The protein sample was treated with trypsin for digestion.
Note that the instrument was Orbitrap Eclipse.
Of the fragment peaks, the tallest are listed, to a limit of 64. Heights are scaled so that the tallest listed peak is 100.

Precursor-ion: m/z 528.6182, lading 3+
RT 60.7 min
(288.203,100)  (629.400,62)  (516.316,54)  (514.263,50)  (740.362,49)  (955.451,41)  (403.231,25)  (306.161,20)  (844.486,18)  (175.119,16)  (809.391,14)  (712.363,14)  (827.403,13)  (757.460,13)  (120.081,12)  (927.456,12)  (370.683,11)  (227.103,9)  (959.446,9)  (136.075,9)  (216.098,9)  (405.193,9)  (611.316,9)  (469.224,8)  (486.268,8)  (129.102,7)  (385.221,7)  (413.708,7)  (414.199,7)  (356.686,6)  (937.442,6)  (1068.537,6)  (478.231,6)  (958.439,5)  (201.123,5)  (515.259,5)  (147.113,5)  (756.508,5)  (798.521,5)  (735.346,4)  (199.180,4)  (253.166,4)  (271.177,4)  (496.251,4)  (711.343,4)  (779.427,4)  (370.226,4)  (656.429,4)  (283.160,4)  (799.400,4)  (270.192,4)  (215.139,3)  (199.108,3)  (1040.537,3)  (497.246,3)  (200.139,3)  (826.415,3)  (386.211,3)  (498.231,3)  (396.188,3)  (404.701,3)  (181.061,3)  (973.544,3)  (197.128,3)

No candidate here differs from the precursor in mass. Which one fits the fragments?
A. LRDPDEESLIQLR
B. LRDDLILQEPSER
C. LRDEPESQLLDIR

LRDEPESQLLDIR, listed as C. Count of matched b and y ions: 4 for A, 4 for B and 19 for C.

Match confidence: 0.99
Identified fragments:
m/z 175.119: y1
m/z 199.108: internal-EP-CO
m/z 216.098: internal-SQ
m/z 227.103: internal-EP
m/z 253.166: b2-NH3
m/z 270.192: b2
m/z 271.177: y2-NH3
m/z 288.203: y2
m/z 306.161: b5++
m/z 370.226: y6-H2O++
m/z 370.683: b6++
m/z 385.221: b3
m/z 403.231: y3
m/z 405.193: b7-H2O++
m/z 414.199: b7++
m/z 469.224: b8-H2O++
m/z 478.231: b8++
m/z 486.268: a4
m/z 496.251: b4-H2O
m/z 498.231: internal-RDEP
m/z 514.263: b4
m/z 516.316: y4
m/z 611.316: b5
m/z 629.400: y5
m/z 712.363: a6
m/z 740.362: b6
m/z 757.460: y6
m/z 844.486: y7
m/z 927.456: a8
m/z 937.442: b8-H2O
m/z 955.451: b8
m/z 973.544: y8
m/z 1040.537: a9
m/z 1068.537: b9